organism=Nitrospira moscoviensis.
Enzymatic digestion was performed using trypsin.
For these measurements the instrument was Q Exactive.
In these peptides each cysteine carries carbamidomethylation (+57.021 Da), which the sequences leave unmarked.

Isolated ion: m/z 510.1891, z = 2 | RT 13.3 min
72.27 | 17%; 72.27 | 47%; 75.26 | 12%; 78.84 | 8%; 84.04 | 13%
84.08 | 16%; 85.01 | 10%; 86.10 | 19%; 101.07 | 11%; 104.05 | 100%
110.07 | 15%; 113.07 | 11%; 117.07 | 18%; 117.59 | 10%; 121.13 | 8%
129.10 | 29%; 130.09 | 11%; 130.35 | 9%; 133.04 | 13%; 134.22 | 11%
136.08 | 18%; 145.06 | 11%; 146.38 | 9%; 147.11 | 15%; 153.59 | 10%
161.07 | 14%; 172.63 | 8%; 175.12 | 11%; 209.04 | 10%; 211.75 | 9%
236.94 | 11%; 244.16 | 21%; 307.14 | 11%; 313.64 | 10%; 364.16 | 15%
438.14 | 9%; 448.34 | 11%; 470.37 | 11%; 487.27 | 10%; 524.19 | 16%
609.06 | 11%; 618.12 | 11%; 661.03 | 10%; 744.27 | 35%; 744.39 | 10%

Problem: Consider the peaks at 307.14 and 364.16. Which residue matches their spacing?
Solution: Peak-to-peak difference 57.02; matches glycine (G), residue mass 57.02.

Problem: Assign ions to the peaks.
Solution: K-NH3 immonium (84.08), M immonium (104.05), a_2 (117.07), y_1-H2O (129.10), y_1-NH3 (130.09), C(cam) immonium (133.04), Y immonium (136.08), b_2 (145.06), y_1 (147.11), y_2 (307.14), y_3 (364.16), y_4 (524.19), y_6 (744.27)

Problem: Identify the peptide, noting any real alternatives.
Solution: SGMGYCGCK
Match probability: 99%